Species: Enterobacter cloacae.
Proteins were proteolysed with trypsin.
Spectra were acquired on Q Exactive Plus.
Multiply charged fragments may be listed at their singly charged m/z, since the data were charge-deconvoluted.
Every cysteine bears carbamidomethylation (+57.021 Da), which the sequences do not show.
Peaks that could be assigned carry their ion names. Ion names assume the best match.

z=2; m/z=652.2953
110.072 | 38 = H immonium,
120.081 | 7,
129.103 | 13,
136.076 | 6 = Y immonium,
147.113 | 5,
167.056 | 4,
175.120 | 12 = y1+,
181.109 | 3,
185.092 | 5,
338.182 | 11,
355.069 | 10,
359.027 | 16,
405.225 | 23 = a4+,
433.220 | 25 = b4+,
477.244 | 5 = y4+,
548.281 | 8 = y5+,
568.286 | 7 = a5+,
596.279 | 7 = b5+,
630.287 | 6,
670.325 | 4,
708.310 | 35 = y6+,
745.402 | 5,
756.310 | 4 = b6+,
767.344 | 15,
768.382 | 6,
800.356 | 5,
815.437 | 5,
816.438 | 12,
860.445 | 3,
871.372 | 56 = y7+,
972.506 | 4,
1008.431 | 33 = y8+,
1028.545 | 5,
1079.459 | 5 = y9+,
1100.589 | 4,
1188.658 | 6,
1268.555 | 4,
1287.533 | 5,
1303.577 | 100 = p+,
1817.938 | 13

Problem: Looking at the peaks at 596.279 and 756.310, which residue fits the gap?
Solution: gap=160.031; residue=cysteine (C) with carbamidomethylation; residue mass=160.031

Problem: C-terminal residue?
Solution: Arginine [R].

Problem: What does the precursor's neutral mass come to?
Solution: Computed: 1302.576 Da. Method: (m/z − 1.00728) × 2.

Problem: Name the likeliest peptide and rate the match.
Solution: (pyro)-QLAHYCASQSR
Reliability: 99%

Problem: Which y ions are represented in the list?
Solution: y1, y4, y5, y6, y7, y8 and y9.

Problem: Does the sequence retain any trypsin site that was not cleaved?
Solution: Zero missed sites.

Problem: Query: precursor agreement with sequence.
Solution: The deviation from the calculated m/z of 652.2960 is -1.1 ppm.

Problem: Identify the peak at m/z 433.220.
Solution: The signal at m/z 433.220 corresponds to b4+, namely the first 4 residues (QLAH), charge 1+.